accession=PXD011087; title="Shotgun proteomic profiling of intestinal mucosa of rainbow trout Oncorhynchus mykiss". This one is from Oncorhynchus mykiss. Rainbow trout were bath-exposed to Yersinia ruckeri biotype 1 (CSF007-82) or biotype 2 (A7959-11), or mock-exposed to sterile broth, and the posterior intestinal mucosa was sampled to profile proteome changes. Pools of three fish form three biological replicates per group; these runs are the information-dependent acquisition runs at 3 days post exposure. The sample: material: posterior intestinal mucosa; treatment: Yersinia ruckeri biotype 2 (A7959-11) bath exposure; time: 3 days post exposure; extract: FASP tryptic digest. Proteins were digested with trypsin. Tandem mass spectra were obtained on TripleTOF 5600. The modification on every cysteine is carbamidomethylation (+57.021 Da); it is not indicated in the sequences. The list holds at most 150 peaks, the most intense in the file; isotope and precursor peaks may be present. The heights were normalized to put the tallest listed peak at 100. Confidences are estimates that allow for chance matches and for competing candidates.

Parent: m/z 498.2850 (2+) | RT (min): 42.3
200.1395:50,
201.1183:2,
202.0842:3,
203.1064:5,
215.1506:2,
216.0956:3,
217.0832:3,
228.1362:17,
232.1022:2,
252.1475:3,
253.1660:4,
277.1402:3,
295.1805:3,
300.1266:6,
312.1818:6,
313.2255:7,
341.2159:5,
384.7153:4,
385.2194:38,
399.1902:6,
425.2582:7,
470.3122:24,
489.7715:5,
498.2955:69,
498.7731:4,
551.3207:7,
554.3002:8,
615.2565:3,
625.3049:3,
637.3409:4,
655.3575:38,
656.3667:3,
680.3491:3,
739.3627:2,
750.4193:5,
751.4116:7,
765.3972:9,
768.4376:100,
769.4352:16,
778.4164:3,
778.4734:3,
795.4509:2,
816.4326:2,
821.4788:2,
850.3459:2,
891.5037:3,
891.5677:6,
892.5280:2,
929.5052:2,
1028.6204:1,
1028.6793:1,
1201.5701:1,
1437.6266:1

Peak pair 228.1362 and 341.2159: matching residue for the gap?
A difference of 113.0797 is observed; it matches leucine or isoleucine (L/I), residue mass 113.0841.

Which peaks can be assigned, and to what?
[(312.1818, "y2"), (425.2582, "y3"), (554.3002, "y4"), (655.3575, "y5"), (768.4376, "y6"), (384.7153, "y6++"), (228.1362, "b2"), (341.2159, "b3"), (637.3409, "y5-H2O"), (750.4193, "y6-H2O"), (751.4116, "y6-NH3"), (200.1395, "a2"), (313.2255, "a3"), (489.7715, "precursor-NH3++"), (656.3667, "y5 M+1"), (769.4352, "y6 M+1")]

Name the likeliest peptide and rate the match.
NILTEIHR - 99%